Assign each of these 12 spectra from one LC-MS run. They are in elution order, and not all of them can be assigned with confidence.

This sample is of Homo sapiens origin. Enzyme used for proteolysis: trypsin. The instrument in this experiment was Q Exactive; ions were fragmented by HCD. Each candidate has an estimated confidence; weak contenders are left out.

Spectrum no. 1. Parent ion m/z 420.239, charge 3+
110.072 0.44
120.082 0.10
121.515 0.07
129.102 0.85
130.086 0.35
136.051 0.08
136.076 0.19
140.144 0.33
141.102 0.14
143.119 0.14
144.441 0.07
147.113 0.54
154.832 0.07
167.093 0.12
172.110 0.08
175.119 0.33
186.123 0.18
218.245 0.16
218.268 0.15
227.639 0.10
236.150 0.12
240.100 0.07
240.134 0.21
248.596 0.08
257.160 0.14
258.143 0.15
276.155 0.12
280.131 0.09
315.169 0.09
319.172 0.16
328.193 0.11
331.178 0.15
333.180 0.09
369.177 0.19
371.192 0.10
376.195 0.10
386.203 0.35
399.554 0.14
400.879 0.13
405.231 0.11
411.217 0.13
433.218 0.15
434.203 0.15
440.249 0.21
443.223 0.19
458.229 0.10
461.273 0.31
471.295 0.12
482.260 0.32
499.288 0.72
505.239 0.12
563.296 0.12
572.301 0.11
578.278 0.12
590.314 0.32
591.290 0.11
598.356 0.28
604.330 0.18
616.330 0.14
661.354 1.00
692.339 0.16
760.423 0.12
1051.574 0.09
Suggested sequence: KQEIVAEK(cam)EK
Match confidence: 50%
Other candidates: KQEIVAEKE(cam)K (prob. 25%)
Annotation (first sequence): y_1 147.113; y_2 276.155; y_3 461.273; y_4 590.314; y_5 661.354; y_5(2+) 331.178; y_6 760.423; b_2 257.160; b_3 386.203; b_4 499.288; b_5 598.356; y_1-18 129.102; y_1-17 130.086; y_2-18 258.143; y_4-18 572.301; b_2-17 240.134; b_3-17 369.177; b_4-17 482.260; a_4 471.295; int EK(cam) 315.169; int QEI 371.192

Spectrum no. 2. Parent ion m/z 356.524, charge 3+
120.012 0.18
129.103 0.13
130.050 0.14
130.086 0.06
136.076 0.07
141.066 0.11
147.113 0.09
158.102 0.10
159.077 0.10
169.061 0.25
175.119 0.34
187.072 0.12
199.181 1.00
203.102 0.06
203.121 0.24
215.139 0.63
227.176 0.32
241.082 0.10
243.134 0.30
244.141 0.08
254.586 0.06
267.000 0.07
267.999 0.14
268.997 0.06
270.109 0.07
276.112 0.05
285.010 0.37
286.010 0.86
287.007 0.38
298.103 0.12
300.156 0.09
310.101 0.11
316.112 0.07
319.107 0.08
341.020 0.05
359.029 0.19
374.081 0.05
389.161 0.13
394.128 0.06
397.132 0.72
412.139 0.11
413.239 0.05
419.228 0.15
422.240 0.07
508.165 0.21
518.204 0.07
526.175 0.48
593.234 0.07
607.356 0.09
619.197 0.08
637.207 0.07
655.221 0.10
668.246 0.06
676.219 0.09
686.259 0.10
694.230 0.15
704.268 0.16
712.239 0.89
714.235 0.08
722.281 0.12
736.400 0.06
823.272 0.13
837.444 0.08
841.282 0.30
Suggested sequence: MVTEK(cam)AGFK
Match confidence: 40%
Annotation: y_1 147.113; y_4 422.240; y_5 607.356; y_6 736.400; y_7 837.444; y_7(2+) 419.228; y_1-18 129.103; y_1-17 130.086; a_2 203.121

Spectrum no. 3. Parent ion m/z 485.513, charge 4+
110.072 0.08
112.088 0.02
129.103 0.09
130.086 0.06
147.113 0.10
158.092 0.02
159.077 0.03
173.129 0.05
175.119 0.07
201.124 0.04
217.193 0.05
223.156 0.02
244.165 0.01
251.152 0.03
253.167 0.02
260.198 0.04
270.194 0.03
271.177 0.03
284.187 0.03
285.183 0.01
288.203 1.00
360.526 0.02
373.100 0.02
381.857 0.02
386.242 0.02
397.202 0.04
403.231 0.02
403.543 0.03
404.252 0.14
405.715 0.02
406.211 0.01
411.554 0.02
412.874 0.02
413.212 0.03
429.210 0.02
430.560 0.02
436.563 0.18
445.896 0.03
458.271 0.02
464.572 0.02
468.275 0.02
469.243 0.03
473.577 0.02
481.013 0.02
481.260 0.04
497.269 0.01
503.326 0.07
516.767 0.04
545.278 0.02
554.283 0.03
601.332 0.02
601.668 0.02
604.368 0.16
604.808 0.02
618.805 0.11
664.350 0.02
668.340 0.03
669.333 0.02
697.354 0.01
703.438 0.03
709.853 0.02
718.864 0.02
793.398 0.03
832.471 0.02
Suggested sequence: HLRQEEK(cam)EEVTVGSLK
Match confidence: 40%
Other candidates: HLRQEEKE(cam)EVTVGSLK (prob. 30%)
Annotation (first sequence): y_1 147.113; y_2 260.198; y_4 404.252; y_5 503.326; y_6 604.368; y_7 703.438; y_8 832.471; y_9(2+) 481.260; y_15(3+) 601.332; b_2 251.152; b_5 664.350; b_6 793.398; b_6(2+) 397.202; b_8(2+) 554.283; b_9(2+) 618.805; b_9(3+) 412.874; b_10(2+) 668.340; b_10(3+) 445.896; b_11(2+) 718.864; y_1-18 129.103; y_1-17 130.086; y_4-18 386.242; b_8-18(2+) 545.278; b_11-18(2+) 709.853; a_2 223.156; precursor-18(4+) 481.013; H immonium 110.072; R-17 immonium 112.088; b_9(3+) isotope 413.212; y_15(3+) isotope 601.668

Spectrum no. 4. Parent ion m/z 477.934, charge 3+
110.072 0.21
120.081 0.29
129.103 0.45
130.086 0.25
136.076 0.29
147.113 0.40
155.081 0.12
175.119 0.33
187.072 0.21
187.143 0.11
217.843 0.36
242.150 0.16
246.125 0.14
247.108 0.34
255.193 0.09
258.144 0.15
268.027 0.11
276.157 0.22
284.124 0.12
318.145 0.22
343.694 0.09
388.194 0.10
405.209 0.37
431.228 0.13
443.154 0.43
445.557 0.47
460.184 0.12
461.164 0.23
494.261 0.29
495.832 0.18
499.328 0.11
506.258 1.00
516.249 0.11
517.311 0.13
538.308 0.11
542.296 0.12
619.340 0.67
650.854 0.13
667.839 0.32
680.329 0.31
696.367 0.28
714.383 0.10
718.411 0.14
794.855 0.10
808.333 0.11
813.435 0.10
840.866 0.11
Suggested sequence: LQDK(cam)ATVLTTER
Match confidence: 65%
Other candidates: LQD(cam)KATVLTTER (prob. 5%)
Annotation (first sequence): y_1 175.119; y_3 405.209; y_4 506.258; y_5 619.340; y_6 718.411; y_9(2+) 538.308; b_2 242.150; b_4 542.296; b_6 714.383; b_7 813.435; y_11-18(2+) 650.854; b_6-18 696.367

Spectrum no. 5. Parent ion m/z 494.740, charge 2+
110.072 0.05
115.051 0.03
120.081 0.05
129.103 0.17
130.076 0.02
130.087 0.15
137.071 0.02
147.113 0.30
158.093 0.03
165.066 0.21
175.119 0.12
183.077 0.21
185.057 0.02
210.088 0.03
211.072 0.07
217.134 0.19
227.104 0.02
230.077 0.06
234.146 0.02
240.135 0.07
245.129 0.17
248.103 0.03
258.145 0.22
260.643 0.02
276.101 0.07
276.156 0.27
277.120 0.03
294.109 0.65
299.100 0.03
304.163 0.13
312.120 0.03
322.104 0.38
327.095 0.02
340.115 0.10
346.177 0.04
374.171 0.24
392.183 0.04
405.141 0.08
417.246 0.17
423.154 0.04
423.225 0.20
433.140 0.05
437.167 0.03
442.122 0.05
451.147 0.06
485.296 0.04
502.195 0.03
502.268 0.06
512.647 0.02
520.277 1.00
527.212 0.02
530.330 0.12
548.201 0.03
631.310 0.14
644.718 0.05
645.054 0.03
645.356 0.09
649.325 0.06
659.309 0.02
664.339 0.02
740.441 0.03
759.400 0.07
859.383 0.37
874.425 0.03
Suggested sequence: GGDNDLIER
Match confidence: 90%
Theoretical neutral mass: 987.4621 Da
Matched intensity: 13%
Bonds covered: 7 of 8
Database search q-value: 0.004
Annotation: y_1 175.119; y_2 304.163; y_3 417.246; y_4 530.330; y_5 645.356; y_6 759.400; y_7 874.425; b_2 115.051; b_3 230.077; y_1-17 158.093; b_4-17 327.095; b_5-17 442.122

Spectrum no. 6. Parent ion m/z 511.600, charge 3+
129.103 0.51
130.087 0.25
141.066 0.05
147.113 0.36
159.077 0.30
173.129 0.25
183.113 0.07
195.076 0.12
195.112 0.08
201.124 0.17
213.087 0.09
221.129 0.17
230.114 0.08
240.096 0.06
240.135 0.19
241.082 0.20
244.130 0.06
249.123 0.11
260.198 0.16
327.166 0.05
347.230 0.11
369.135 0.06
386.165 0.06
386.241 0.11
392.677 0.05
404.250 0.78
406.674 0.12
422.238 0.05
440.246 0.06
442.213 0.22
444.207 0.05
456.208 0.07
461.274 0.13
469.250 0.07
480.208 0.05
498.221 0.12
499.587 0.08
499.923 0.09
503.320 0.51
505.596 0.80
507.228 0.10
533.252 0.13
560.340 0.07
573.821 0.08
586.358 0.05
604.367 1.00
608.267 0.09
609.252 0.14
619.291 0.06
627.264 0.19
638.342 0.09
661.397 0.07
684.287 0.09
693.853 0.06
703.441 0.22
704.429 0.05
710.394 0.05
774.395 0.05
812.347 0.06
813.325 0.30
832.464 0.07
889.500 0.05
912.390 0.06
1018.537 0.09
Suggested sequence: QEEKEE(cam)VTVGSLK
Match confidence: 65%
Other candidates: QEEKE(cam)EVTVGSLK (prob. 10%)
Annotation (first sequence): y_1 147.113; y_2 260.198; y_3 347.230; y_4 404.250; y_5 503.320; y_6 604.367; y_7 703.441; y_8 889.500; y_9 1018.537; y_10(2+) 573.821; y_11(2+) 638.342; y_1-18 129.103; y_1-17 130.087; y_4-18 386.241; y_6-18 586.358; b_2-18 240.096; b_2-17 241.082; b_4-17 498.221; b_4-18(2+) 249.123; b_5-17 627.264; b_6-18 812.347; b_6-17 813.325; b_6-18(2+) 406.674; b_7-17 912.390; b_7-18(2+) 456.208; b_8-17(2+) 507.228; a_2 230.114; precursor-18(3+) 505.596; int VT-28 173.129; int VT-18 183.113; int VT 201.124; int VGS 244.130; int KEE(cam) 444.207

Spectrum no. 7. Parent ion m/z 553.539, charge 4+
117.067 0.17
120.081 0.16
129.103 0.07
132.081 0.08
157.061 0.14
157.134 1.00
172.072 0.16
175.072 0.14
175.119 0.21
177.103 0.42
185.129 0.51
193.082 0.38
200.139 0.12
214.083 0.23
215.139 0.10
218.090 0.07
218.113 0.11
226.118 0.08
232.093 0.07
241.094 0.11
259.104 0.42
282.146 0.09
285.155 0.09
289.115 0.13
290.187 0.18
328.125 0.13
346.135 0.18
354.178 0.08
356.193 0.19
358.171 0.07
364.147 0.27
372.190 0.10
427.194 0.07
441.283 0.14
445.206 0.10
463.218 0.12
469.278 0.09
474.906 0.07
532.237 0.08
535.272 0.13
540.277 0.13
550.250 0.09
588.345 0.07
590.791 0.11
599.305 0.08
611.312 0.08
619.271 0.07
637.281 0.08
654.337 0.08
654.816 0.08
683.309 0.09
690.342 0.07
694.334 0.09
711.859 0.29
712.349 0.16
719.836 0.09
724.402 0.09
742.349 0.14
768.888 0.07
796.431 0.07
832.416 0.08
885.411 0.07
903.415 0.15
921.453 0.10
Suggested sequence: no confident match

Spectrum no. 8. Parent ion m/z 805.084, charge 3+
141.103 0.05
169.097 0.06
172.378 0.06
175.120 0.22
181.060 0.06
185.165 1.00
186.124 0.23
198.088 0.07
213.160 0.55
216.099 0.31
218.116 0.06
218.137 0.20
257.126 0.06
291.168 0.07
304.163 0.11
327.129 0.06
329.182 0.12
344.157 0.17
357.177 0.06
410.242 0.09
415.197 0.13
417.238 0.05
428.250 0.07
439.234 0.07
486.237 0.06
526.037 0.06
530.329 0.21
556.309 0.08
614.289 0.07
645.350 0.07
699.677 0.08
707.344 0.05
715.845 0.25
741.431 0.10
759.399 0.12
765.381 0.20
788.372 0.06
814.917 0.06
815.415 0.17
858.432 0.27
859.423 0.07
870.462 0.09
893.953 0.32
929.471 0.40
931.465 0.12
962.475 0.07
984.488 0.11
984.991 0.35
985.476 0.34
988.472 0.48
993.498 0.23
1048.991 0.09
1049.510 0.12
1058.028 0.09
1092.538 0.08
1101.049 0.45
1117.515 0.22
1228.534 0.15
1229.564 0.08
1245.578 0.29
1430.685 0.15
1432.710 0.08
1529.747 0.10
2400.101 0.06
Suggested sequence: VLSQQAASVVK(cam)QEGGDNDLIER
Match confidence: 90%
Theoretical neutral mass: 2412.2245 Da
Matched intensity: 73%
Bonds covered: 16 of 21
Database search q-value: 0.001
Annotation: y_1 175.120; y_2 304.163; y_4 530.329; y_5 645.350; y_6 759.399; y_9 988.472; y_10 1117.515; y_11 1245.578; y_12 1430.685; y_12(2+) 715.845; y_13 1529.747; y_13(2+) 765.381; y_14(2+) 814.917; y_15(2+) 858.432; y_16(2+) 893.953; y_17(2+) 929.471; y_18(2+) 993.498; y_20(2+) 1101.049; b_2 213.160; b_4 428.250; b_5 556.309; y_11-17 1228.534; y_11-18(2+) 614.289; y_12-17(2+) 707.344; y_18-18(2+) 984.488; y_18-17(2+) 984.991; y_20-17(2+) 1092.538; b_4-18 410.242; a_2 185.165; int SQ-18 198.088; int SQ 216.099; int QQ 257.126; int LSQ 329.182; int SQQ 344.157; int SQQA 415.197

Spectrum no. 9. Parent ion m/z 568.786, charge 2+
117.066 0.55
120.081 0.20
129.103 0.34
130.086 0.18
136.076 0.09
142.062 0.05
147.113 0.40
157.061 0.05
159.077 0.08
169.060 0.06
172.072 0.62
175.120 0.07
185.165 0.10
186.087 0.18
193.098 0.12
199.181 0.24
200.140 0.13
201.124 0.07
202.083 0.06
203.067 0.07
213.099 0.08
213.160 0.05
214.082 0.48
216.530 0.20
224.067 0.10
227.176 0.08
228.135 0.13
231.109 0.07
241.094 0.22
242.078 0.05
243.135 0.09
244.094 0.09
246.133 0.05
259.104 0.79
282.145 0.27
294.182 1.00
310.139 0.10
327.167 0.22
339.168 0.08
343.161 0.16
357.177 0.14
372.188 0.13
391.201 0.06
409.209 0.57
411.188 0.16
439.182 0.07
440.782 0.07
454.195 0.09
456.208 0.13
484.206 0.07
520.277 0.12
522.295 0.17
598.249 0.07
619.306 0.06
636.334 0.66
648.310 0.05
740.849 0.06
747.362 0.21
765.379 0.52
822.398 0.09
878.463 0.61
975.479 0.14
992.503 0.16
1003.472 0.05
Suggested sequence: (cam)-SNLENIDFK
Match confidence: 85%
Theoretical neutral mass: 1135.5510 Da
Matched intensity: 65%
Bonds covered: 8 of 8
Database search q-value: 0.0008
Annotation: y_1 147.113; y_2 294.182; y_3 409.209; y_4 522.295; y_5 636.334; y_6 765.379; y_7 878.463; y_8 992.503; b_2 259.104; b_3 372.188; y_1-18 129.103; y_1-17 130.086; y_3-18 391.201; y_5-17 619.306; y_6-18 747.362; y_8-17 975.479; b_2-18 241.094; b_2-17 242.078; b_4-17 484.206; b_5-17 598.249; a_1 117.066; a_2 231.109; int NL-28 200.140; int NL 228.135; int LE 243.135; int EN 244.094; int NLE-18 339.168; int NID 343.161; int NLE 357.177; F immonium 120.081

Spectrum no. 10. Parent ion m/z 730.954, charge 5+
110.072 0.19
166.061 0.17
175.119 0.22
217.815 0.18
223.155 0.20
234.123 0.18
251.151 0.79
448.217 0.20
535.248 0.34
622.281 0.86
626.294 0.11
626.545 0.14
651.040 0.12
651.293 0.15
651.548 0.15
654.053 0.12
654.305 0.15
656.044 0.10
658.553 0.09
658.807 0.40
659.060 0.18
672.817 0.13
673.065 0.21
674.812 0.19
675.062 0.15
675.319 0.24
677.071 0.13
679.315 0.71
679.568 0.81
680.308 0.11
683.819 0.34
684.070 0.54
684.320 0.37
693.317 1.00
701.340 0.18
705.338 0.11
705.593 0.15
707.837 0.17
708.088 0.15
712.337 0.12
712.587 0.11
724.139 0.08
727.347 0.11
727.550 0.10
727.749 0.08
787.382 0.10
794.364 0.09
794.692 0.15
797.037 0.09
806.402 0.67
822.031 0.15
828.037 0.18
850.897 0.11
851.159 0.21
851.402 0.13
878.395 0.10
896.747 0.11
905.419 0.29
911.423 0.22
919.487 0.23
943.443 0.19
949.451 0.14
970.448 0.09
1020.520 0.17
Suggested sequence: LHTFESHKDEIFQVHW(diox)SPHNETILASSGTDR
Match confidence: 35%
Annotation: y_1 175.119; y_4 448.217; y_5 535.248; y_6 622.281; y_7 693.317; y_8 806.402; y_9 919.487; y_17(2+) 970.448; b_2 251.151; b_22(3+) 911.423; a_2 223.155; precursor-18(5+) 727.347; precursor-17(5+) 727.550; H immonium 110.072; precursor-17(5+) isotope 727.749

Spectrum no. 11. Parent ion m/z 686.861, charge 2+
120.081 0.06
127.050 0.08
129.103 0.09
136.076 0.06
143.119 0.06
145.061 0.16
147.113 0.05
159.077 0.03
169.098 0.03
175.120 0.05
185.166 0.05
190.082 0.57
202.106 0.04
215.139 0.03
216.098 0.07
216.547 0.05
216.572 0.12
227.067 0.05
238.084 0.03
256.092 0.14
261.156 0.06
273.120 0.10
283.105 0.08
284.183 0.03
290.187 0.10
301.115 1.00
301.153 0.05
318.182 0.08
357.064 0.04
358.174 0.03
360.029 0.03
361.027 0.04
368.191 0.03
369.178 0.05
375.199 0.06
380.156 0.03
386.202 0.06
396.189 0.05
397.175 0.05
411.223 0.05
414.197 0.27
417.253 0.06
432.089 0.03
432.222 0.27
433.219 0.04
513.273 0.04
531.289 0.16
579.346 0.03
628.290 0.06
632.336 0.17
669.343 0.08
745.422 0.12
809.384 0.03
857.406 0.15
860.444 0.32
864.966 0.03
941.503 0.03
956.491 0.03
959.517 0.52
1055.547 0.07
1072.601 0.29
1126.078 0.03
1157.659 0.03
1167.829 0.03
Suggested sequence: D(cam)QIVDLTVGNNK
Match confidence: 45%
Other candidates: (cam)-DQIVDLTVGNNK (prob. 20%)
Annotation (first sequence): y_1 147.113; y_2 261.156; y_3 375.199; y_4 432.222; y_5 531.289; y_6 632.336; y_7 745.422; y_8 860.444; y_9 959.517; y_10 1072.601; b_2 301.115; b_3 414.197; b_4 513.273; b_5 628.290; b_8 941.503; y_1-18 129.103; y_3-17 358.174; b_2-18 283.105; b_3-18 396.189; b_3-17 397.175; a_1 145.061; a_2 273.120; a_3 386.202; int LT 215.139

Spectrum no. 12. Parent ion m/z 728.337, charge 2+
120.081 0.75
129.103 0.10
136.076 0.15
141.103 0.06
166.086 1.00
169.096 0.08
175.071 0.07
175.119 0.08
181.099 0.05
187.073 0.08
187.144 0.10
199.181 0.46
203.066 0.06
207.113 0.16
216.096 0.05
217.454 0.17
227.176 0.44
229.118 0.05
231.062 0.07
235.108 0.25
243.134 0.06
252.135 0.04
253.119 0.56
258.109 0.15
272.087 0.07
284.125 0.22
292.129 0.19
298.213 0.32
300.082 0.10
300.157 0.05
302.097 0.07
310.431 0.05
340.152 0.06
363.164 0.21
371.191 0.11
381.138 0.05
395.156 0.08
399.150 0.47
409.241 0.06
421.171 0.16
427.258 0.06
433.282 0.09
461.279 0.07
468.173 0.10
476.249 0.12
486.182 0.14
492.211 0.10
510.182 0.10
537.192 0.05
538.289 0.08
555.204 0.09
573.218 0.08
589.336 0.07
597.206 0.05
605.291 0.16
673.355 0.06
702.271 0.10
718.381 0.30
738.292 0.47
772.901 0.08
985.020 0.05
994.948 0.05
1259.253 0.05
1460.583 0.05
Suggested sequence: LIAYQEPADDSSF
Match confidence: 99%
Theoretical neutral mass: 1454.6565 Da
Matched intensity: 72%
Bonds covered: 8 of 12
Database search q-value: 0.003
Annotation: y_1 166.086; y_2 253.119; y_3 340.152; y_7 738.292; b_2 227.176; b_3 298.213; b_4 461.279; b_5 589.336; b_6 718.381; y_2-18 235.108; a_2 199.181; a_4 433.282; int PA-28 141.103; int PA 169.096; int SS 175.071; int AD 187.073; int DS 203.066; int DD 231.062; int QE 258.109; int PAD 284.125; int YQ 292.129; int ADD 302.097; int PADD 399.150; int YQE 421.171; int IAYQ 476.249; int PADDS 486.182; int AYQE 492.211; int PADDSS 573.218; F immonium 120.081; Y immonium 136.076